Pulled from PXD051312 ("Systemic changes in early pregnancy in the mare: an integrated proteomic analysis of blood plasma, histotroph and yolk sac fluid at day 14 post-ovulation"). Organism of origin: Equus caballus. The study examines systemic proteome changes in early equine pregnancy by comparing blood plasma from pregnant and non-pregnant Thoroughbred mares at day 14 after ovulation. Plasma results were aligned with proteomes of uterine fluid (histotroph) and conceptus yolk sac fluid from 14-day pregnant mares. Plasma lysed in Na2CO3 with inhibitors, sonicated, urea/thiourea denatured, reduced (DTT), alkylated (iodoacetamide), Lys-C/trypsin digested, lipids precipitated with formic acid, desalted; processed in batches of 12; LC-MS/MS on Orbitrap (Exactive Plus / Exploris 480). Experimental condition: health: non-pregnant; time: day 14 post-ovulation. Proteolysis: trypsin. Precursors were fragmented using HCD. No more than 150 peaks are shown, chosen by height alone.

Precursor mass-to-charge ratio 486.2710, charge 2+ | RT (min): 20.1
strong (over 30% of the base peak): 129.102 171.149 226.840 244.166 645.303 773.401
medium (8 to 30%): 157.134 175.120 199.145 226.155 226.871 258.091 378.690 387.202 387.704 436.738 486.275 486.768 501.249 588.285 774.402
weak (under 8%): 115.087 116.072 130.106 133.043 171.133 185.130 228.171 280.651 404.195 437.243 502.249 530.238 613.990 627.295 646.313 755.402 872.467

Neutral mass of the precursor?
970.527 Da, calculated as (m/z − 1.00728) × 2.

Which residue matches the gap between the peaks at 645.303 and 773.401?
Delta = 128.098; match: lysine (K) (residue mass 128.095).

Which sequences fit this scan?
VVKGSPC[+57.0215]PK (confidence 99%)

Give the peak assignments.
m/z 129.102: y1-H2O
m/z 171.149: a2
m/z 645.303: y6
m/z 773.401: y7
m/z 244.166: y2
m/z 387.202: y7^2
m/z 501.249: y4
m/z 378.690: y7-NH3^2
m/z 774.402: y7 13C
m/z 258.091: internal PC[+57.0215]
m/z 486.275: precursor^2
m/z 588.285: y5
m/z 436.738: y8^2
m/z 387.704: y7^2 13C
m/z 199.145: b2
m/z 226.155: y2-H2O
m/z 502.249: y4 13C
m/z 627.295: y6-H2O
m/z 404.195: y3
m/z 133.043: imm C(cam)
m/z 228.171: internal VK
m/z 872.467: y8
m/z 437.243: y8^2 13C
m/z 130.106: y1-H2O 13C

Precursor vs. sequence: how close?
That is an error of +0.5 ppm, since the calculated m/z is 486.2708.

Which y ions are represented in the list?
y2, y3, y4, y5, y6, y7 and y8.

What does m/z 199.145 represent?
m/z 199.145 is b2: the first 2 residues (VV), charge 1+.

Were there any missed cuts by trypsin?
Uncut after K3; total 1.